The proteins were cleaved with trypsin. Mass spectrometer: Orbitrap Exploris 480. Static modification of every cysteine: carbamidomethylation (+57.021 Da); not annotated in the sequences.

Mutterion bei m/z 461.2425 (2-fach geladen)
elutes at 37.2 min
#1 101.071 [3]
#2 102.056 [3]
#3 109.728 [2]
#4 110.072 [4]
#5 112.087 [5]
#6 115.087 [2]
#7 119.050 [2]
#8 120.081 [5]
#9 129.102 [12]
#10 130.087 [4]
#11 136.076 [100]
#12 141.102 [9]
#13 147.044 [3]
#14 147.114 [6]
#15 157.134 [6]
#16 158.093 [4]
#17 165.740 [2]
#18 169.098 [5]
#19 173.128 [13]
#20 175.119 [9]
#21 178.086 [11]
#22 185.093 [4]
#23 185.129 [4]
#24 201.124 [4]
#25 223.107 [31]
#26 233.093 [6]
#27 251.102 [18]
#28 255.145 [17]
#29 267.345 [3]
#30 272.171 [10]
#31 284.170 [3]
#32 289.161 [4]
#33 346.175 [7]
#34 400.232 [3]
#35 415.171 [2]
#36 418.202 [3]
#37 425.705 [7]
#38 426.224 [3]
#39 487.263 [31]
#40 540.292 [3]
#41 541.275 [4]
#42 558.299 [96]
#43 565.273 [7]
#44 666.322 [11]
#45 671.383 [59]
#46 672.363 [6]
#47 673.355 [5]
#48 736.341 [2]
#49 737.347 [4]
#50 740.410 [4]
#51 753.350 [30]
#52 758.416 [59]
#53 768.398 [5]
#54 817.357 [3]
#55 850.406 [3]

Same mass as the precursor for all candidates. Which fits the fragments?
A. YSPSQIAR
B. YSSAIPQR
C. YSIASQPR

Answer: C
Matched fragment ions of the b and y series: 4 for A, 5 for B and 8 for C.

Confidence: 0.99
Peak identities: 101.071 (imm. Q), 112.087 (imm. R-NH3), 136.076 (imm. Y), 157.134 (internal-IA-CO), 158.093 (y1-NH3), 173.128 (internal-SI-CO), 175.119 (y1), 185.129 (internal-IA), 201.124 (internal-SI), 223.107 (a2), 233.093 (b2-H2O), 251.102 (b2), 255.145 (y2-NH3), 272.171 (y2), 346.175 (b3-H2O), 400.232 (y3), 487.263 (y4), 540.292 (y5-H2O), 541.275 (y5-NH3), 558.299 (y5), 671.383 (y6), 740.410 (y7-H2O), 758.416 (y7)